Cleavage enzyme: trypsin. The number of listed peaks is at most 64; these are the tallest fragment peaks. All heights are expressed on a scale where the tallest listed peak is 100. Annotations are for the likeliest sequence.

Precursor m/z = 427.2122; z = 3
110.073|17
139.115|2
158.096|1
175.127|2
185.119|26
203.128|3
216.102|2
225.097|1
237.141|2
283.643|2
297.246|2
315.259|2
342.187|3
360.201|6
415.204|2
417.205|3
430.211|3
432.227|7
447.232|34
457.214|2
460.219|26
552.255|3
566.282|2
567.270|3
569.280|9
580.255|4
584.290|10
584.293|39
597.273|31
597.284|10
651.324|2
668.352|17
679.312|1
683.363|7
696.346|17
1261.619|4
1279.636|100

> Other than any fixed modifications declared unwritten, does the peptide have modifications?
None to report.

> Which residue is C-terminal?
R, arginine.

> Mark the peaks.
110.073 = imm(H) | 225.097 = internal-HS | 283.643 = y5-H2O++ | 342.187 = y6++ | 360.201 = y3 | 417.205 = b7++ | 430.211 = y4-NH3 | 447.232 = y4 | 460.219 = b4 | 566.282 = y5-H2O | 567.270 = y5-NH3 | 569.280 = a5 | 580.255 = b5-NH3 | 584.290 = y5 | 597.273 = b5 | 668.352 = a6 | 679.312 = b6-NH3 | 683.363 = y6 | 696.346 = b6 | 1279.636 = parent

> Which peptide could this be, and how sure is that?
RSSEHVHSQGR
P(correct): 99%